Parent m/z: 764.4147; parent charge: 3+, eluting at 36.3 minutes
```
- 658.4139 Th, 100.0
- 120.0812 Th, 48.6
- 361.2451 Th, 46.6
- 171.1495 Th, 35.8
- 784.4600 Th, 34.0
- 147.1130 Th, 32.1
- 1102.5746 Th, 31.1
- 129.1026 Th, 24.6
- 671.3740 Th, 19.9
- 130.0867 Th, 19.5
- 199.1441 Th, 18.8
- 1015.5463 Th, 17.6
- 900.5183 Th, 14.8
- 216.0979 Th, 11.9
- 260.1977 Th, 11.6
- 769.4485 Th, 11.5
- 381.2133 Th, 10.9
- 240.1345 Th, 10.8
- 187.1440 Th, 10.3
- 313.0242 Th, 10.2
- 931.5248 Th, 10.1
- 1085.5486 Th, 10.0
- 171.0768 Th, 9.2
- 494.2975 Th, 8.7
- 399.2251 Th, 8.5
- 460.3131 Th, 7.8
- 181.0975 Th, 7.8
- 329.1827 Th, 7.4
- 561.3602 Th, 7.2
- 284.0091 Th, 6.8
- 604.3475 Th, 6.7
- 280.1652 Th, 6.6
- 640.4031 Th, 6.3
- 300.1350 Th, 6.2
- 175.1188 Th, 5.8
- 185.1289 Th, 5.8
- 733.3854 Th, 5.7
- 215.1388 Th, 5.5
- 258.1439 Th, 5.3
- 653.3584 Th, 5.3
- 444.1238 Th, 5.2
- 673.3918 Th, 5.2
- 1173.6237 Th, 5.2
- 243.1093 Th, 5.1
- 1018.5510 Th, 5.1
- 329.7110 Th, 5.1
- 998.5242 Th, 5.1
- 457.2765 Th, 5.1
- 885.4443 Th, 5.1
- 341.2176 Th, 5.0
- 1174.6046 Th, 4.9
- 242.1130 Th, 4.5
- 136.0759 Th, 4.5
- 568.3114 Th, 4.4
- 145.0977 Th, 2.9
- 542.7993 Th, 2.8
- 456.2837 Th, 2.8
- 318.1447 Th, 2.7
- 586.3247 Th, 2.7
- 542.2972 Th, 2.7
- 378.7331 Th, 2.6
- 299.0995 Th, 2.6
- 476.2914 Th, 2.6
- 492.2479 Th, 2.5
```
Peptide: PTKKSQIFSTASDNQPTVTIK
Match confidence: 0.99
Lower-ranked matches: none
Theoretical neutral mass: 2290.2169 Da | Share of listed intensity explained: 62% | Source protein: Endoplasmic reticulum chaperone BiP (HSPA5, P11021) | Location: 444-464 | Taxon: Homo sapiens | Observed mass: 2290.222 Da
Peak identities: {"Imm-F": 120.0812, "y1-H2O": 129.1026, "y1-NH3": 130.0867, "y1": 147.1130, "b2-H2O": 181.0975, "int TI-CO": 187.1440, "int TI": 215.1388, "int SQ": 216.0979, "int NQ": 243.1093, "y2": 260.1977, "int SQI": 329.1827, "y6++": 329.7110, "y3": 361.2451, "int PTVT": 399.2251, "int KSQI": 457.2765, "y4": 460.3131, "y5": 561.3602, "b11-H2O++": 586.3247, "y6-H2O": 640.4031, "b6-NH3": 653.3584, "y6": 658.4139, "y7-NH3": 769.4485, "y8": 900.5183, "y9-NH3": 998.5242, "y9": 1015.5463, "y10-NH3": 1085.5486, "y10": 1102.5746}

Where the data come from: Sample source (organism): Homo sapiens. MS/MS fragmentation: HCD.